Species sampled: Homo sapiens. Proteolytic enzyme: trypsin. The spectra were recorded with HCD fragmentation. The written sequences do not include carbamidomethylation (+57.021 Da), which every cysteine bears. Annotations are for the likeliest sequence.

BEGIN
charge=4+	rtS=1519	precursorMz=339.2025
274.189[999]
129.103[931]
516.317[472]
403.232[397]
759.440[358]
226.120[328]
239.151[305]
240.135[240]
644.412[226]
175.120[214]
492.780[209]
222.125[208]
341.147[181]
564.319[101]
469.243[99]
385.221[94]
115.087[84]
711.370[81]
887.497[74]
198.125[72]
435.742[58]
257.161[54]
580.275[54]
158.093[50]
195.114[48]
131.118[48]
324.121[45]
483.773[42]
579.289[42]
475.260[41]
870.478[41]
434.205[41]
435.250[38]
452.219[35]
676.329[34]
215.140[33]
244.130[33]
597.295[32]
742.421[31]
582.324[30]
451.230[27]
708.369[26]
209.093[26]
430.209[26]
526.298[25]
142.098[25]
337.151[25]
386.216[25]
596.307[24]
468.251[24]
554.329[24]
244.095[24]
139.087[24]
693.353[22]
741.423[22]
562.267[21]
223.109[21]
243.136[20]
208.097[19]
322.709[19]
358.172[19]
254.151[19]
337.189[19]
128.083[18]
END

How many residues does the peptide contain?
The peptide is 11 residues long.

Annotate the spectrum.
| m/z | ion |
|---|---|
| 175.120 | y1+ |
| 274.189 | y2+ |
| 403.232 | y3+ |
| 516.317 | y4+ |
| 644.412 | y5+ |
| 322.709 | y5++ |
| 759.440 | y6+ |
| 887.497 | y7+ |
| 492.780 | y8++ |
| 158.093 | y1-NH3+ |
| 257.161 | y2-NH3+ |
| 385.221 | y3-H2O+ |
| 741.423 | y6-H2O+ |
| 870.478 | y7-NH3+ |
| 435.250 | y7-H2O++ |
| 435.742 | y7-NH3++ |
| 483.773 | y8-H2O++ |
| 693.353 | b6-NH3+ |
| 198.125 | int(PQ-CO) |
| 215.140 | int(LE-CO) |
| 226.120 | int(PQ) |
| 243.136 | int(LE) |
| 244.095 | int(QD) |
| 244.130 | int(DK) |
| 341.147 | int(PQD) |
| 469.243 | int(KPQD) |
| 582.324 | int(PQDKL) |
| 711.370 | int(PQDKLE) |

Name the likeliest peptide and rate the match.
LQKPQDKLEVR
How sure: almost certain

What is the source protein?
Phospholipase B1, membrane-associated (PLB1, Q6P1J6), residues 353 to 363.

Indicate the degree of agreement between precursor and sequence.
The calculated m/z equals 339.2017; accordingly, the error equals +2.4 ppm.